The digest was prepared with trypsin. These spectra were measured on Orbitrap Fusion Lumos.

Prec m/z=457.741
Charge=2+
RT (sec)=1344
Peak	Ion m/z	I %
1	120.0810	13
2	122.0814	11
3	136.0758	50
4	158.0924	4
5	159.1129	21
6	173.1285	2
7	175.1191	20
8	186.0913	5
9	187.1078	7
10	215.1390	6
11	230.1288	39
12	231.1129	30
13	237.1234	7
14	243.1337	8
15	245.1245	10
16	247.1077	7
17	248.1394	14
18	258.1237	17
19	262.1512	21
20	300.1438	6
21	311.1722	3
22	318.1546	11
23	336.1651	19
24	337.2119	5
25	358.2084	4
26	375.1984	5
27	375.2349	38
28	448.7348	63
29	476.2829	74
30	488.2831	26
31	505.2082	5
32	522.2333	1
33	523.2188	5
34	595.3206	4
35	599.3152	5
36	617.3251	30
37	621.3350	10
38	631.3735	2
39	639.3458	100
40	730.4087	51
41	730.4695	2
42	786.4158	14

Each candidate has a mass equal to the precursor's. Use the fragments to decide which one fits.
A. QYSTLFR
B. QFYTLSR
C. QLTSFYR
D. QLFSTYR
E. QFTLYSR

Answer: B

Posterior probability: 99%
Labelled peaks: {"F immonium": 120.0810, "Y immonium": 136.0758, "y(1)-NH3+": 158.0924, "y(1)+": 175.1191, "TL internal": 215.1390, "y(4)-NH3++": 230.1288, "y(2)-NH3+": 245.1245, "a(2)+": 248.1394, "b(2)-H2O+": 258.1237, "y(2)+": 262.1512, "y(5)-H2O++": 311.1722, "y(3)-NH3+": 358.2084, "y(3)+": 375.2349, "prec-H2O++": 448.7348, "y(4)+": 476.2829, "b(4)-H2O+": 522.2333, "b(4)-NH3+": 523.2188, "y(5)-H2O+": 621.3350, "y(5)+": 639.3458, "y(6)+": 786.4158}